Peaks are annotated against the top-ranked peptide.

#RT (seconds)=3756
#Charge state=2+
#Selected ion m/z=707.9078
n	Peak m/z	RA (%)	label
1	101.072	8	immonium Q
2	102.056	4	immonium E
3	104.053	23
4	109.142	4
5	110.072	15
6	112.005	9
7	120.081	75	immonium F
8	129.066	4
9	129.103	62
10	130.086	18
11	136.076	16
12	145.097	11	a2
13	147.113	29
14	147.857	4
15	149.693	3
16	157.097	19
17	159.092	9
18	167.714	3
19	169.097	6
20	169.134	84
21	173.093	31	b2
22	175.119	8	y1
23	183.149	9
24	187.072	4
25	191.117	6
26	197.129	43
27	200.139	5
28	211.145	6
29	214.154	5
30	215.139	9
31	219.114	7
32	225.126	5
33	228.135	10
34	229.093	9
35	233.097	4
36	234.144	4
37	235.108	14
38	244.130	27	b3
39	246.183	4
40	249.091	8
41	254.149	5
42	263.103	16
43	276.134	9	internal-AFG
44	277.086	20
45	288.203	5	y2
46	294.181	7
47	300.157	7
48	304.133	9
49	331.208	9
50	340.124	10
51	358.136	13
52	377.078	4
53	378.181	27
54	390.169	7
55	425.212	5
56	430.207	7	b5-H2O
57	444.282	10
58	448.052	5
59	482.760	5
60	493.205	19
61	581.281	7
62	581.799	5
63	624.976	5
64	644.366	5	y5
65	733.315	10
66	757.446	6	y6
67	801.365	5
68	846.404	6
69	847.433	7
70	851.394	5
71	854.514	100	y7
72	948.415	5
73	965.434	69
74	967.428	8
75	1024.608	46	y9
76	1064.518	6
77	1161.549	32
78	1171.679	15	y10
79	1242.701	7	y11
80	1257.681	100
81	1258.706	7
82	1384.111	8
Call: TAAFGLPLVQELR
Confidence in the match: confident, 99%
Modifications: none
Elemental formula: C65H107N17O18
Error: +2.2 ppm
Share of listed intensity explained: 28%
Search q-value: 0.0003
Precursor neutral mass: 1413.801 Da

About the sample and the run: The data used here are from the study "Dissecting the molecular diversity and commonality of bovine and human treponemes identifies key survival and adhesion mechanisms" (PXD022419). Proteins were digested with trypsin. Instrument of acquisition: Q Exactive.